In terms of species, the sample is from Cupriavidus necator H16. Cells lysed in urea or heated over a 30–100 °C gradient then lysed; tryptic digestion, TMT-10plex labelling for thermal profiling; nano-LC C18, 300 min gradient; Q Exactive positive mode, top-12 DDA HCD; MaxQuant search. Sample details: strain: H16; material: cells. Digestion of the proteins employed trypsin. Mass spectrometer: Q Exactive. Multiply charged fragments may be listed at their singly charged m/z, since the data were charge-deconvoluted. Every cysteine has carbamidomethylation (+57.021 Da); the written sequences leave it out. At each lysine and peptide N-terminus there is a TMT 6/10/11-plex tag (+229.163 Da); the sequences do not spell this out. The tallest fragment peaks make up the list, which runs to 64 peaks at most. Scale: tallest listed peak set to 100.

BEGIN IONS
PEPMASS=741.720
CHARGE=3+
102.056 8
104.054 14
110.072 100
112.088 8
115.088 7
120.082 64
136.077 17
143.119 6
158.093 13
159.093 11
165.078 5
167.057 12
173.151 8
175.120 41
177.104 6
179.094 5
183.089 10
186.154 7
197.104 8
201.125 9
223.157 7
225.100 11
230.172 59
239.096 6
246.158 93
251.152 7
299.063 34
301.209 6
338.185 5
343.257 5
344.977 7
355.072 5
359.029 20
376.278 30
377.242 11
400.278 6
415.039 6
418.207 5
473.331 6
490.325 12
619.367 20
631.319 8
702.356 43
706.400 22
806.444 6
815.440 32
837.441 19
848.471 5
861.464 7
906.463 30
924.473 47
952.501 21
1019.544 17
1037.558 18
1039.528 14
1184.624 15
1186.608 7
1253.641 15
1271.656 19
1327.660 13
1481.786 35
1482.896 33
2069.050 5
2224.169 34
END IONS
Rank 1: FIESMSLFSHLANVGDAR
Confidence in the match: firm, 99%
Other contenders: nothing close
Modified residues: only the fixed ones
Calculated monoisotopic mass: 2222.1357 Da
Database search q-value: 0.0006
From protein: O-Acetylhomoserine sulfhydrylase (metY1, Q0KC18)
Position in protein: 356-373
Neutral mass: 2222.138 Da
Annotation: {"102.056": "imm. E", "104.054": "imm. M", "110.072": "imm. H", "112.088": "imm. R-NH3", "120.082": "imm. F", "158.093": "y1-NH3", "175.120": "y1", "197.104": "int(SH-CO)", "201.125": "int(SL)", "223.157": "int(HL-CO)", "225.100": "int(SH)", "230.172": "intact tag", "246.158": "y2", "251.152": "int(HL)", "338.185": "int(SHL)", "377.242": "b1", "418.207": "y4", "490.325": "b2", "619.367": "b3", "631.319": "y6", "702.356": "y7", "706.400": "b4", "815.440": "y8", "837.441": "b5", "906.463": "b6-H2O", "924.473": "b6", "952.501": "y9", "1019.544": "b7-H2O", "1037.558": "b7", "1039.528": "y10", "1184.624": "b8", "1186.608": "y11", "1253.641": "b9-H2O", "1271.656": "b9"}